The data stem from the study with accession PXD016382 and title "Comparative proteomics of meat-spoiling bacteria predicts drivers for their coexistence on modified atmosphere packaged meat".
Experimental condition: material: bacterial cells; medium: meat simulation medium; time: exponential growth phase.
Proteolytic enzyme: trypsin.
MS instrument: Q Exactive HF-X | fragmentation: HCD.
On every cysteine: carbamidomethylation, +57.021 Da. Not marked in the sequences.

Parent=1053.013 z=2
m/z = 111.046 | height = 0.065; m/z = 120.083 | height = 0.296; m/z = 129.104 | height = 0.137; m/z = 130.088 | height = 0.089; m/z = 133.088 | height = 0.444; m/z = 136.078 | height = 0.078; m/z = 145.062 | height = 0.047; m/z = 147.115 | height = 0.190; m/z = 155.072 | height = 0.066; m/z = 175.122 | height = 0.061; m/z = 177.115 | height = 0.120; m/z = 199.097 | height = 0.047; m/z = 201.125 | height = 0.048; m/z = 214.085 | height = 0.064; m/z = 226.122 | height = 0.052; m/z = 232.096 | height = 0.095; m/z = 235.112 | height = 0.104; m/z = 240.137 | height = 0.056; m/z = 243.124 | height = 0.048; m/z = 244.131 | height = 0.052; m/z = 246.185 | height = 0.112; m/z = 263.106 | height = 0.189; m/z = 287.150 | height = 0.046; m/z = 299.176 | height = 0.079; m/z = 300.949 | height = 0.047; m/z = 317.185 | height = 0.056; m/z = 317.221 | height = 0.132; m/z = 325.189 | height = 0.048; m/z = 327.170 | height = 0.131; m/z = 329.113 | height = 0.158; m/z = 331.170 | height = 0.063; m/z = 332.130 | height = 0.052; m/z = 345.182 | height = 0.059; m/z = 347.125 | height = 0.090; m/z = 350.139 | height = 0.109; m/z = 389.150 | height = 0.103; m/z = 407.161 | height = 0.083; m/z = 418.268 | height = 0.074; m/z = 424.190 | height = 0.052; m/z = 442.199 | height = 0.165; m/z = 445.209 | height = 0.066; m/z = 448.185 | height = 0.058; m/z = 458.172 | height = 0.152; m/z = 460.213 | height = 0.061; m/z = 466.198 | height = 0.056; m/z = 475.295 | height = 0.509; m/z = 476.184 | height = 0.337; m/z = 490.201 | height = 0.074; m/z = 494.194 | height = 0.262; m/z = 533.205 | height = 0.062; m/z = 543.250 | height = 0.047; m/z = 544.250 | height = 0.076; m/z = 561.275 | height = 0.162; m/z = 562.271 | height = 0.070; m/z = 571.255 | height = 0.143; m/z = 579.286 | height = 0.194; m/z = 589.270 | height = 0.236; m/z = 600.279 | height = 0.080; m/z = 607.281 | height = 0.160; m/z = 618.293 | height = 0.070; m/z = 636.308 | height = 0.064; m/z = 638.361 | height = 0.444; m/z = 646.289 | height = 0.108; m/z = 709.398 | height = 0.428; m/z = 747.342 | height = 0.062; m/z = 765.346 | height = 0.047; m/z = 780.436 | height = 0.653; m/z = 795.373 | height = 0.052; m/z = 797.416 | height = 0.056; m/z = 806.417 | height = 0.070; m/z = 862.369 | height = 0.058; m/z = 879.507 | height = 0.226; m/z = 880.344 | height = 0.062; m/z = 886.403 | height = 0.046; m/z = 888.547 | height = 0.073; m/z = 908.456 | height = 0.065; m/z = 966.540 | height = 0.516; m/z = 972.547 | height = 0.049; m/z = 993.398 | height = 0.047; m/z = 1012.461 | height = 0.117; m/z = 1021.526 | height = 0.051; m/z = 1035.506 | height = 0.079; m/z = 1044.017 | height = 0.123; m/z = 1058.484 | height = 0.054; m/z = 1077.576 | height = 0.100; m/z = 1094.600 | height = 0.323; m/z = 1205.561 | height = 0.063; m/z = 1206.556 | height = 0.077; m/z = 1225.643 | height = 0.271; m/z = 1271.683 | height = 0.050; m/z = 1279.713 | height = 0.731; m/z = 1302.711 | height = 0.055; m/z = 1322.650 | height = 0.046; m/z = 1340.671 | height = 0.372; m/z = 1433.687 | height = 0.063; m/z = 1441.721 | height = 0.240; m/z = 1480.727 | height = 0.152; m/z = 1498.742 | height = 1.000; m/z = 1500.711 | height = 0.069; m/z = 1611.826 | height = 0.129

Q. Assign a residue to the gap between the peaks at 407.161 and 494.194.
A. The spacing of 87.033 matches serine (S), whose residue mass is 87.032.

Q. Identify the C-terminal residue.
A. Lysine (K)

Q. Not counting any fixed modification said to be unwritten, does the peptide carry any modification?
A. No modification to report.

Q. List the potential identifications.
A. FDSGSIGTDMQSVAAYGTAVK (near certain)

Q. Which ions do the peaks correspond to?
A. 120.083 (Imm-F) | 129.104 (y1-H2O) | 130.088 (y1-NH3) | 136.078 (Imm-Y) | 145.062 (int SG) | 147.115 (y1) | 201.125 (int SI) | 214.085 (int SGS-H2O) | 232.096 (int SGS) | 235.112 (a2) | 246.185 (y2) | 263.106 (b2) | 317.221 (y3) | 332.130 (b3-H2O) | 345.182 (int SGSI) | 347.125 (int DSGS) | 350.139 (b3) | 389.150 (b4-H2O) | 407.161 (b4) | 418.268 (y4) | 466.198 (a5) | 475.295 (y5) | 476.184 (b5-H2O) | 494.194 (b5) | 579.286 (a6) | 589.270 (b6-H2O) | 607.281 (b6) | 638.361 (y6) | 646.289 (b7-H2O) | 709.398 (y7) | 747.342 (b8-H2O) | 765.346 (b8) | 780.436 (y8) | 797.416 (y16-H2O(2+)) | 806.417 (y16(2+)) | 862.369 (b9-H2O) | 879.507 (y9) | 966.540 (y10) | 1077.576 (y11-NH3) | 1094.600 (y11) | 1225.643 (y12) | 1322.650 (y13-H2O) | 1340.671 (y13) | 1441.721 (y14) | 1480.727 (y15-H2O) | 1498.742 (y15) | 1611.826 (y16)

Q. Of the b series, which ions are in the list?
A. b2, b3, b4, b5, b6 and b8.

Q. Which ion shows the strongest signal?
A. Ion y15 is the peak at m/z 1498.742: the last 15 residues (GTDMQSVAAYGTAVK), charge 1+.